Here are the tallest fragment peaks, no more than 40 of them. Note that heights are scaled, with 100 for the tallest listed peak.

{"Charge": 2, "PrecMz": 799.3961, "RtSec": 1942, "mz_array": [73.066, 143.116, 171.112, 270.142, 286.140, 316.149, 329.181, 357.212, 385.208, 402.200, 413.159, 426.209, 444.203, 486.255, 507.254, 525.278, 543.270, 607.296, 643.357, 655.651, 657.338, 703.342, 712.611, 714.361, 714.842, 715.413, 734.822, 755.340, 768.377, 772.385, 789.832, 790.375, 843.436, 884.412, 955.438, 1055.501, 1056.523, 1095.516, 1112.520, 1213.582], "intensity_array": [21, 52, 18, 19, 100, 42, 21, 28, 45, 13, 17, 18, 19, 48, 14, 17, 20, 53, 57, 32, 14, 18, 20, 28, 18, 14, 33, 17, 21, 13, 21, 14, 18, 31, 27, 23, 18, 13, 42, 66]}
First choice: AVDVTGPDEAPVQGSR 0.99
Elemental formula: C66H108N20O26
Explained intensity: 62%
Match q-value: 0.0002
Fragment annotation: b3 286.140, y12 1213.582, y6 643.357, y12^2 607.296, a2 143.116, b5 486.255, b4 385.208, internal-DVT 316.149, y11 1112.520, b9 884.412, a4 357.212, b10 955.438, y10 1055.501, b6 543.270, b2 171.112, y8 843.436, precursor-H2O^2 790.375, y11-NH3 1095.516

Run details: Derived from Morus alba. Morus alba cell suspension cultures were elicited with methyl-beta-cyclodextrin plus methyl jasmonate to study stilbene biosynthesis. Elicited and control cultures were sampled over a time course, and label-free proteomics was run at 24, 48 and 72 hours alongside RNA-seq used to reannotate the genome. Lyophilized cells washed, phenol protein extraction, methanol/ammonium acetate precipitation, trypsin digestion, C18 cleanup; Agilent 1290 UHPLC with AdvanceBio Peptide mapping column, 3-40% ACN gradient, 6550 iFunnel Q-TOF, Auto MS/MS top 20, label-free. Sample details: material: suspension culture cells; extract: total protein, phenol extraction, tryptic digest; time: 72 h. Proteins were subjected to digestion with trypsin. Fragmentation was carried out by CID, with 6550 iFunnel Q-TOF LC/MS as the instrument.